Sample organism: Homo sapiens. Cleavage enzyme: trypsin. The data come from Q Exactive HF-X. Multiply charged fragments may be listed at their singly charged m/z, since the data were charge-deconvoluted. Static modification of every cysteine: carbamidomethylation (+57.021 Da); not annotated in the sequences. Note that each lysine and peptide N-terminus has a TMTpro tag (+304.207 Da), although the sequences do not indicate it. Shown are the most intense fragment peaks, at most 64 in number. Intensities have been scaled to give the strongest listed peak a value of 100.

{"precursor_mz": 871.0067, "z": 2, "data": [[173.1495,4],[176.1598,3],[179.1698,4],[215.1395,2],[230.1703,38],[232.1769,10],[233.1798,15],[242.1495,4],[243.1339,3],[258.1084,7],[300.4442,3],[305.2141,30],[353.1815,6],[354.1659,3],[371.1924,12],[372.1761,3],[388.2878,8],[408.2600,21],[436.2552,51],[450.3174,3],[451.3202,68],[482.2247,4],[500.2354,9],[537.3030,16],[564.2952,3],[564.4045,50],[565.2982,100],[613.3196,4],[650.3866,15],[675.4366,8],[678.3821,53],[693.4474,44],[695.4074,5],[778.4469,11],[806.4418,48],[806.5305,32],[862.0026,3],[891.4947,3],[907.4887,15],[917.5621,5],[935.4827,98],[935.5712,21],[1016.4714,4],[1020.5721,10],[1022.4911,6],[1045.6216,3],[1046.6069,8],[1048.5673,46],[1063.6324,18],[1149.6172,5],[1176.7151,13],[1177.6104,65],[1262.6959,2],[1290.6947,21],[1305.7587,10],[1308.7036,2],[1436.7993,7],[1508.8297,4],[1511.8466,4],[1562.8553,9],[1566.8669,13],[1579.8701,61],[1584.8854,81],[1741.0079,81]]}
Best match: MEIQEIQ[Deamidated]LK
Certainty: 50%
Alternative assignments: MELQEIQ[Deamidated]LK (50%)
Leucine and isoleucine cannot be told apart here.
Measured neutral mass: 1739.999 Da
Marked peaks, assuming the first:
m/z 215.1395: EI-CO internal
m/z 242.1495: IQ internal
m/z 243.1339: EI internal
m/z 258.1084: QE internal
m/z 305.2141: cleaved tag
m/z 353.1815: EIQ-H2O internal
m/z 354.1659: EIQ[Deamidated]-H2O internal
m/z 371.1924: EIQ internal
m/z 372.1761: EIQ[Deamidated] internal
m/z 408.2600: a1
m/z 436.2552: b1
m/z 451.3202: y1
m/z 500.2354: EIQE internal
m/z 537.3030: a2
m/z 564.4045: y2
m/z 565.2982: b2
m/z 650.3866: a3
m/z 675.4366: y3-H2O
m/z 678.3821: b3
m/z 693.4474: y3
m/z 778.4469: a4
m/z 806.4418: b4
m/z 806.5305: y4
m/z 862.0026: prec-H2O++
m/z 907.4887: a5
m/z 917.5621: y5-H2O
m/z 935.4827: b5
m/z 935.5712: y5
m/z 1020.5721: a6
m/z 1045.6216: y6-H2O
m/z 1046.6069: y6-NH3
m/z 1048.5673: b6
m/z 1063.6324: y6
m/z 1149.6172: a7
m/z 1176.7151: y7
m/z 1177.6104: b7
m/z 1262.6959: a8
m/z 1290.6947: b8
m/z 1305.7587: y8
m/z 1741.0079: prec